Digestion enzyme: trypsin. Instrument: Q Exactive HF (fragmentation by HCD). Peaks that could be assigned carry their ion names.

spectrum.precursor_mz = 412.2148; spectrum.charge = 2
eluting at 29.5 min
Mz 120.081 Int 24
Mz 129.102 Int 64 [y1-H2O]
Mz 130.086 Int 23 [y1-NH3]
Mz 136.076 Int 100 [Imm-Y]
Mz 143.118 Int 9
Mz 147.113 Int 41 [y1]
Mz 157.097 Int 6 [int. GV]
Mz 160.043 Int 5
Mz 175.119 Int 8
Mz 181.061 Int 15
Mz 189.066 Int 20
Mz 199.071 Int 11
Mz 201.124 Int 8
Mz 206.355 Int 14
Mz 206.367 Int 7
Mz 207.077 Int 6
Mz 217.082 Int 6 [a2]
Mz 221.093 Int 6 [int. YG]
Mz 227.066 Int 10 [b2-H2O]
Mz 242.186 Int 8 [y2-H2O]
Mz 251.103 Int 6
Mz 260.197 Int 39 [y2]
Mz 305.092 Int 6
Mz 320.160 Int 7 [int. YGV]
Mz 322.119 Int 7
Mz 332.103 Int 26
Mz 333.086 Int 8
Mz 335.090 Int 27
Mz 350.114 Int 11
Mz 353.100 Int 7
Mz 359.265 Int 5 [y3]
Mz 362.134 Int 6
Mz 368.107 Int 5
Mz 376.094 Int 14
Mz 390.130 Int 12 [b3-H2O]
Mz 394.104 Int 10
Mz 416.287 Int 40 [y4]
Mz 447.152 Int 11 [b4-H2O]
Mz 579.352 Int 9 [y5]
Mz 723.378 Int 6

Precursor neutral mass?
Applying (m/z − 1.00728) × 2 yields 822.415 Da.

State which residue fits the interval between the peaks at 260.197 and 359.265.
Observed 99.068, residue mass 99.068, matched to valine (V).

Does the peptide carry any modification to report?
Nope.

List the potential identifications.
EDYGVLK (very high, 99%)

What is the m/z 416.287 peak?
m/z 416.287 represents y4, namely the last 4 residues (GVLK), charge 1+.

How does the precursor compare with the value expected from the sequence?
The calculated m/z equals 412.2134; accordingly, the error equals +3.3 ppm.